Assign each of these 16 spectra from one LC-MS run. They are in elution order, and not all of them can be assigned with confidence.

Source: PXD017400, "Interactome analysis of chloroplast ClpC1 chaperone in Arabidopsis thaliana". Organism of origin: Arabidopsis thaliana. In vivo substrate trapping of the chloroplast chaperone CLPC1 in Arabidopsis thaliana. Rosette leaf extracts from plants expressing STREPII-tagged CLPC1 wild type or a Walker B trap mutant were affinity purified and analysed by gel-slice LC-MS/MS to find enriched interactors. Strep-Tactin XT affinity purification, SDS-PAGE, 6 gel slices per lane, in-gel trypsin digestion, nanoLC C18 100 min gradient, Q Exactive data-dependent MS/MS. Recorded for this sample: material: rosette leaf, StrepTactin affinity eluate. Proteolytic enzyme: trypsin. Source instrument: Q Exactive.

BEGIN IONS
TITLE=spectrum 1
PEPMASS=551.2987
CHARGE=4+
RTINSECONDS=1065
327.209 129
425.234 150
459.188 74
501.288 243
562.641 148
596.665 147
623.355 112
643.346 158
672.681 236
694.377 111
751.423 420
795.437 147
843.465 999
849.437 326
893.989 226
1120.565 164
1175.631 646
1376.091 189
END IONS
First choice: NVTTTPSPTKPTKPETFISR
Match confidence: 0.90
Peak identities:
623.355  y5
849.437  y7
425.234  y7++
1175.631  y10
751.423  y13++
501.288  y13+++
843.465  y15++
562.641  y15+++
893.989  y16++
694.377  y12-NH3++

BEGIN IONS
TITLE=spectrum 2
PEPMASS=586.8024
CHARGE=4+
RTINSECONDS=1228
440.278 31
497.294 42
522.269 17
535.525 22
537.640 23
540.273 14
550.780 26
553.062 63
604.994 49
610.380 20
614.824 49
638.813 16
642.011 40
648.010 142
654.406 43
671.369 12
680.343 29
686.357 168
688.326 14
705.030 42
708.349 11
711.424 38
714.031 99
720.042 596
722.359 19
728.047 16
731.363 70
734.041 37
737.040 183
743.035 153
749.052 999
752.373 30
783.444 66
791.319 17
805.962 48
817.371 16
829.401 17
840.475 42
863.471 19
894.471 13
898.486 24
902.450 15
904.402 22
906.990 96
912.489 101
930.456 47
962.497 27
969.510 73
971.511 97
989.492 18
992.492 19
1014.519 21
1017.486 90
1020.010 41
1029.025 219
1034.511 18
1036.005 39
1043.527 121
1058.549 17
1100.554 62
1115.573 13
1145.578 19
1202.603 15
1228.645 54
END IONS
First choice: not identified

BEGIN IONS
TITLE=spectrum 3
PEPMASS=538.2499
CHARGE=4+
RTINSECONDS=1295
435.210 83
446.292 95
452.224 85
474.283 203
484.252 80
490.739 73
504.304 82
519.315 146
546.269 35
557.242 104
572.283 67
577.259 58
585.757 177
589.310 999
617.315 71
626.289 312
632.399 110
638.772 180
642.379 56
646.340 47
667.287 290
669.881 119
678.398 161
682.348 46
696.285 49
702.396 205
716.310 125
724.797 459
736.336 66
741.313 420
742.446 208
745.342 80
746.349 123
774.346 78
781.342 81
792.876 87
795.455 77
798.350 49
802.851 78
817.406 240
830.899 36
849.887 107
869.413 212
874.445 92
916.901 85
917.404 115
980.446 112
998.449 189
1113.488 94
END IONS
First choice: RIGFDLD(cam)YDEKDSSYNR
Match confidence: 0.40
Next best: RIGFDLDYD(cam)EKDSSYNR 0.25
Positional isomers that this scan does not fully resolve.
Peak identities for the first candidate:
452.224  y3
626.289  y5
741.313  y6
869.413  y7
435.210  y7++
998.449  y8
1113.488  y9
557.242  y9++
638.772  y10++
724.797  y11++
781.342  y12++
474.283  b4
589.310  b5
702.396  b6
874.445  b7
849.887  b14++
980.446  y8-H2O
572.283  b5-NH3

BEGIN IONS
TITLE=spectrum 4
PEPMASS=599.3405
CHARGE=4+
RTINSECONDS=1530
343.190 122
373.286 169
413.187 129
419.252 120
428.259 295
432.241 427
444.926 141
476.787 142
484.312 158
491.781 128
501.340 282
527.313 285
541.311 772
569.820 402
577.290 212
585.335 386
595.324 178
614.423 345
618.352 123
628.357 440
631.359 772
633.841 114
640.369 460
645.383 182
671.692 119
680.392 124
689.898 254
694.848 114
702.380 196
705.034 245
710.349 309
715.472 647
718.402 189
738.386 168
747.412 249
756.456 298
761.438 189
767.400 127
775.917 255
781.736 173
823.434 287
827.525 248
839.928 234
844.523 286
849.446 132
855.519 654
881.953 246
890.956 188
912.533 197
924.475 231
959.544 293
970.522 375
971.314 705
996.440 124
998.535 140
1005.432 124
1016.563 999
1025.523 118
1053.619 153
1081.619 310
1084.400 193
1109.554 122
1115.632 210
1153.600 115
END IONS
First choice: RFQPVKVPEPTVD(cam)ETIQILK
Match confidence: 0.55
Next best: RFQPVKVPEPTVDE(cam)TIQILK 0.20
Positional isomers that this scan does not fully resolve.
Peak identities for the first candidate:
373.286  y3
501.340  y4
614.423  y5
715.472  y6
844.523  y7
1016.563  y8
1115.632  y9
432.241  b3
628.357  b5
756.456  b6
855.519  b7
428.259  b7++
476.787  b8++
1081.619  b9
541.311  b9++
640.369  b11++
689.898  b12++
775.917  b13++
890.956  b15++
484.312  y4-NH3
419.252  b7-H2O++
631.359  b11-H2O++
767.400  b13-NH3++
881.953  b15-H2O++
827.525  a7
1053.619  a9

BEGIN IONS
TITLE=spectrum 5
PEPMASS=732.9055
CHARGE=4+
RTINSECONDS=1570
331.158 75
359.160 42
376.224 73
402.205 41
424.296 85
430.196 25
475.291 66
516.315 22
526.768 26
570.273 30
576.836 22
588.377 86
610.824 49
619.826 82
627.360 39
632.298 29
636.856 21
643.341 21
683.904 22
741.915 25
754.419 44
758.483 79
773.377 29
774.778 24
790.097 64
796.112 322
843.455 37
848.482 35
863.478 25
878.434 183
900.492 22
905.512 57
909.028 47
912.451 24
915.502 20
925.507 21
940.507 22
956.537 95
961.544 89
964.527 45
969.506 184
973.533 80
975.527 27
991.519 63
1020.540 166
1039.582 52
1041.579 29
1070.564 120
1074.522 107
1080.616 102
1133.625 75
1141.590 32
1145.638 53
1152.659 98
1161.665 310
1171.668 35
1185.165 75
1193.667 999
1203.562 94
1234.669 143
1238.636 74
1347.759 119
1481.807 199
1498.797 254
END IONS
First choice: IASGDVPETIEGK(cam)KVITLDM(ox)GLLVAGTK
Match confidence: 0.20
Next best: IASGDVPETIEGKK(cam)VITLDM(ox)GLLVAGTK 0.20
Positional isomers that this scan does not fully resolve.
Peak identities for the first candidate:
376.224  y4
475.291  y5
588.377  y6
758.483  y8
905.512  y9
1020.540  y10
1133.625  y11
1234.669  y12
1347.759  y13
909.028  y17++
1080.616  y20++
1193.667  y22++
796.112  y22+++
915.502  y26+++
956.537  y10-CH4SO
1161.665  y22-CH4SO++
1185.165  y22-NH3++

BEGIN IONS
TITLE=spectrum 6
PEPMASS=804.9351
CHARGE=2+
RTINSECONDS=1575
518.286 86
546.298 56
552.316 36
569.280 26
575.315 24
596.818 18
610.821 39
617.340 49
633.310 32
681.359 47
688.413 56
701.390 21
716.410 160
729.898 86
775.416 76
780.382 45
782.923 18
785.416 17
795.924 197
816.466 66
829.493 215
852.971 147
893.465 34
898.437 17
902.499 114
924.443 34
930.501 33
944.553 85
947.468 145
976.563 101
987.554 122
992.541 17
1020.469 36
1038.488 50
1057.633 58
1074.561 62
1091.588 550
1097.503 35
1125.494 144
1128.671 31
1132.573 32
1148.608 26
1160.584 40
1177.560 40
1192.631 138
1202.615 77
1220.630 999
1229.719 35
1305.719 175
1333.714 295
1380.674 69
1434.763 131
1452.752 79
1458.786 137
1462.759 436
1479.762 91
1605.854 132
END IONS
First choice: RPYSVILFDEIEK
Match confidence: 0.70
Next best: RPYTVVLFDEIEK 0.15
The evidence is split between these peptides.
Peak identities for the first candidate:
518.286  y4
633.310  y5
780.382  y6
893.465  y7
1452.752  y12
716.410  b6
829.493  b7
976.563  b8
1091.588  b9
546.298  b9++
1220.630  b10
610.821  b10++
1333.714  b11
1462.759  b12
1434.763  y12-H2O
1074.561  b9-NH3
1202.615  b10-H2O
688.413  a6
1192.631  a10
1305.719  a11
795.924  p-H2O++

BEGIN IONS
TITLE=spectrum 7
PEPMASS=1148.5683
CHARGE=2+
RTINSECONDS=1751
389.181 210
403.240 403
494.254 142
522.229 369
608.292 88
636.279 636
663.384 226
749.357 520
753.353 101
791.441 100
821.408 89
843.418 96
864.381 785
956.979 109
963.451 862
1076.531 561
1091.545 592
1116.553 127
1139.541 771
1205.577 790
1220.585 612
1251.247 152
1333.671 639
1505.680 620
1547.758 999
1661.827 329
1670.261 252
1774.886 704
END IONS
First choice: GVTMETKTDKNGYFFM(ox)LAPK selected as M+2
Match confidence: 0.65
Peak identities:
1547.758  y13
389.181  b4
963.451  b9
1091.545  b10
1205.577  b11

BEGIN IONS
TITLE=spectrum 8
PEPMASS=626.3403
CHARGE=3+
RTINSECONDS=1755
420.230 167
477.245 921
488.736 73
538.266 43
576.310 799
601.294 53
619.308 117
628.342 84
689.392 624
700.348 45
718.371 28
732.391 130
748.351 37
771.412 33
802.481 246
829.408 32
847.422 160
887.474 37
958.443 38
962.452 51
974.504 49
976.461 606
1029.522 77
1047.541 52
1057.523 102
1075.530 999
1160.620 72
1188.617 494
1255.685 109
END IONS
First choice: (fo)-LSFKDIDEVILVGGSTR
Match confidence: 0.85
Peak identities:
477.245  y5
576.310  y6
689.392  y7
802.481  y8
619.308  b5
732.391  b6
847.422  b7
976.461  b8
488.736  b8++
1075.530  b9
538.266  b9++
1188.617  b10
601.294  b5-H2O
829.408  b7-H2O
958.443  b8-H2O
1057.523  b9-H2O
1047.541  a9
1160.620  a10

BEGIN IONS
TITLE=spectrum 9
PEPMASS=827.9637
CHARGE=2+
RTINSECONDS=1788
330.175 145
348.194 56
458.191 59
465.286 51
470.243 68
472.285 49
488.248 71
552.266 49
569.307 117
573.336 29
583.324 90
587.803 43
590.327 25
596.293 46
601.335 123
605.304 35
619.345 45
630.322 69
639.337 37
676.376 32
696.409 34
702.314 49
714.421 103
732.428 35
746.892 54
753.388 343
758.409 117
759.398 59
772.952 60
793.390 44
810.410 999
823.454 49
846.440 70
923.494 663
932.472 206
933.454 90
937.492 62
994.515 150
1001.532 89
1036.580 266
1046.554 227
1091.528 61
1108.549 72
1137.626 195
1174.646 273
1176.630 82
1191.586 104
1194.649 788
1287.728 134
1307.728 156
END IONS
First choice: ISFLGTLIGPSPP(ox)SPR
Match confidence: 0.25
Next best: ISFLGTLIGPSPPSP(ox)R 0.25; ISFLGTLIGPSP(ox)PSPR 0.25
Positional isomers that this scan does not fully resolve.
Peak identities for the first candidate:
569.307  y5
753.388  y7
810.410  y8
923.494  y9
1036.580  y10
1137.626  y11
1194.649  y12
1307.728  y13
348.194  b3
619.345  b6
732.428  b7
793.390  y8-NH3
1176.630  y12-H2O
601.335  b6-H2O
714.421  b7-H2O

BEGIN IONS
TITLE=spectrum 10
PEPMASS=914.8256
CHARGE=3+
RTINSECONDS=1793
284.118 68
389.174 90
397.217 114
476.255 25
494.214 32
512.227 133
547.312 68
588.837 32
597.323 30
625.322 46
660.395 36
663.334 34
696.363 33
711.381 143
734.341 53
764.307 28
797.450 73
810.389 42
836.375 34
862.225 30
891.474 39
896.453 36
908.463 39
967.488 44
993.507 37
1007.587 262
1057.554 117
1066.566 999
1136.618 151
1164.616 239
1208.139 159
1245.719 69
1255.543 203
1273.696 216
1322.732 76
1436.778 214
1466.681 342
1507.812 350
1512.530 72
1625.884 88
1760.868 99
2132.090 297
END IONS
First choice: EVVSPVPADIDIANSVEPLHISEIAK
Match confidence: 0.90
Peak identities:
547.312  y5
660.395  y6
797.450  y7
1007.587  y9
1136.618  y10
1322.732  y12
1436.778  y13
1507.812  y14
2132.090  y20
1066.566  y20++
1164.616  y22++
1208.139  y23++
1057.554  y20-H2O++
625.322  internal PADIDI

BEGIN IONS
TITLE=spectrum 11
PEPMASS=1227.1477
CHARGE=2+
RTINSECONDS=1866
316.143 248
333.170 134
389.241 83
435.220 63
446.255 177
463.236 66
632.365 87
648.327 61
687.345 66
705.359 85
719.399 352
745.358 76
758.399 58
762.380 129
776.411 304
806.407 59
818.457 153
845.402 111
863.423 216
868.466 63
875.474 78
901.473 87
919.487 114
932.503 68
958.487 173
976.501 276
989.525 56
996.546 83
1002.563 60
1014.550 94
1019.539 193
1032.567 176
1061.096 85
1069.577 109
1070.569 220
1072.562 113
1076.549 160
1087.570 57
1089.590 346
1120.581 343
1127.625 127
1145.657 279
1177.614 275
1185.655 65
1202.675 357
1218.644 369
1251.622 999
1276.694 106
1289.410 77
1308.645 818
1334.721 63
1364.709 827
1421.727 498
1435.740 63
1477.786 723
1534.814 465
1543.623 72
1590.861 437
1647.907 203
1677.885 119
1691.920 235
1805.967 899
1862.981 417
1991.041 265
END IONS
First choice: TVDFKNTLLIMTSNVGSSVIE(cam)K
Match confidence: 0.40
Next best: TVDFK(cam)NTLLIMTSNVGSSVIEK 0.30
Positional isomers that this scan does not fully resolve.
Peak identities for the first candidate:
446.255  y3
632.365  y5
719.399  y6
776.411  y7
875.474  y8
989.525  y9
1076.549  y10
1177.614  y11
1308.645  y12
1421.727  y13
1534.814  y14
1647.907  y15
1862.981  y17
1069.577  y19++
705.359  b6
806.407  b7
919.487  b8
1032.567  b9
1145.657  b10
1276.694  b11
1677.885  b15
758.399  y7-H2O
687.345  b6-H2O
901.473  b8-H2O
1014.550  b9-H2O
1127.625  b10-H2O
1991.041  b19-NH3
1218.644  p-NH3++

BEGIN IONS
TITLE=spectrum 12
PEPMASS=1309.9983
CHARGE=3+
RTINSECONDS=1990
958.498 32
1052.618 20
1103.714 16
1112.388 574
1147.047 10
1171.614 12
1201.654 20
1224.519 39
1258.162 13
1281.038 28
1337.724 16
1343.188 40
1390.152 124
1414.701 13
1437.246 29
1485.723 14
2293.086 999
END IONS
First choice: M(ox)MQSLIPIVDQAVVENMIRPC(cam)LVELSEDPDVDVR selected as M+1
Match confidence: 0.15
Next best: MM(ox)QSLIPIVDQAVVENMIRPC(cam)LVELSEDPDVDVR selected as M+1 0.15; MEVALLSFSSSLSPLC(cam)HHRISTLTPKTSNSPNYPR 0.10; MMQSLIPIVDQAVVENM(ox)IRPC(cam)LVELSEDPDVDVR selected as M+1 0.10
Peak identities for the first candidate:
1485.723  y13

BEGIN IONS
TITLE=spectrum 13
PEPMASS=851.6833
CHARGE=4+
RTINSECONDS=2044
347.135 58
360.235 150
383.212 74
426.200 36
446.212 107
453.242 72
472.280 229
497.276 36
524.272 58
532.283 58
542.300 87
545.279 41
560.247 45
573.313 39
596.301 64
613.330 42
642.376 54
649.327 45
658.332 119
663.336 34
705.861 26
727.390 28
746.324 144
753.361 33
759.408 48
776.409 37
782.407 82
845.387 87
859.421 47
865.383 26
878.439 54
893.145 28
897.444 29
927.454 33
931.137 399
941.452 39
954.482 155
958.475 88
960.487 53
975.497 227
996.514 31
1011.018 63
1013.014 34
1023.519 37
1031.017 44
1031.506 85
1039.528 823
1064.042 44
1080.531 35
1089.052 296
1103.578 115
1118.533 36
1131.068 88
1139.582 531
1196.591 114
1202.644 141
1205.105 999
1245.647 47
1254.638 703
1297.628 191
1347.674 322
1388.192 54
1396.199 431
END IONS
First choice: ASVANVAPWVMTVGAGTLDRDFPAFANLGN(deam)GKR
Match confidence: 0.90
Peak identities:
360.235  y3
532.283  y5
759.408  y7
573.313  y11++
782.407  y14++
975.497  y18++
1011.018  y19++
1039.528  y20++
1089.052  y21++
1139.582  y22++
1205.105  y23++
1254.638  y24++
1347.674  y25++
1396.199  y26++
931.137  y26+++
542.300  b6
613.330  b7
960.487  y9-NH3
1031.017  y20-NH3++
1080.531  y21-NH3++
1131.068  y22-NH3++
1196.591  y23-NH3++
1245.647  y24-H2O++
426.200  b5-NH3
596.301  b7-NH3
878.439  b9-H2O

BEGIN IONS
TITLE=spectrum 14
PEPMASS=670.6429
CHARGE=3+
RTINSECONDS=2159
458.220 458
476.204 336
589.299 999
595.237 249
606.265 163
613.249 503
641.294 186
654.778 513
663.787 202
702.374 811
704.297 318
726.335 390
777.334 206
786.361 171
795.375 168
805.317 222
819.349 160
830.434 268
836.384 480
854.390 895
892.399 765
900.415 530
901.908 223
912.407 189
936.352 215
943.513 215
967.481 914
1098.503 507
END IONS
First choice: AHPDVFNMMLQILEDGR + an aluminium ion in place of three protons (+23.958 Da) (site open)
Match confidence: 0.40
Peak identities:
476.204  y4
589.299  y5
702.374  y6
830.434  y7
943.513  y8
805.317  b7
936.352  b8
654.778  b11++
892.399  y15-H2O++

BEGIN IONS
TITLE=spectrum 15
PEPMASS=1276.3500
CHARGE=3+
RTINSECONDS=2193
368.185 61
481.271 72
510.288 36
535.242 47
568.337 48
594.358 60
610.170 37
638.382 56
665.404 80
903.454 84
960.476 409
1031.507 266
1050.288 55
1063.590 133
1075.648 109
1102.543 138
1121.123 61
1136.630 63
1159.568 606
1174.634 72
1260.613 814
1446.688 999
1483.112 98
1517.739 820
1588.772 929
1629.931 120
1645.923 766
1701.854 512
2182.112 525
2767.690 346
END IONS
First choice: GPN(deam)SITPNILKPDLIAPGVNILAAWTGAAGPTGLASDSR
Match confidence: 0.45
Next best: GPNSITPN(deam)ILKPDLIAPGVNILAAWTGAAGPTGLASDSR 0.35
Positional isomers that this scan does not fully resolve.
Peak identities for the first candidate:
535.242  y5
903.454  y9
960.476  y10
1031.507  y11
1102.543  y12
1159.568  y13
1260.613  y14
1446.688  y15
1517.739  y16
1588.772  y17
1701.854  y18
2182.112  y23
1136.630  b11
1645.923  b16
1063.590  b21++
1174.634  y25-H2O++
510.288  internal PDLIA
594.358  internal PGVNIL

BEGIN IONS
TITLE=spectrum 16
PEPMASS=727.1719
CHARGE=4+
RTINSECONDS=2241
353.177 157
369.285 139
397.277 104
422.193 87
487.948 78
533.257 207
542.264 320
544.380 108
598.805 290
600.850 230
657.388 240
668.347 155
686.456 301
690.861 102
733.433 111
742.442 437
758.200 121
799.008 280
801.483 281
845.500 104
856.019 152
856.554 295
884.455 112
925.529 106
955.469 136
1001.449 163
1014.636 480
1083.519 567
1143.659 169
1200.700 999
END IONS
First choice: LGHNFVGTEQILLGLIGEGTGIAAK(cam)VLK
Match confidence: 0.35
Peak identities:
544.380  y4
686.456  y6
856.554  y8
1014.636  y10
1143.659  y11
1200.700  y12
600.850  y12++
657.388  y13++
742.442  y15++
668.347  b6
955.469  b9
1083.519  b10
542.264  b10++
598.805  b11++
733.433  y15-H2O++
533.257  b10-H2O++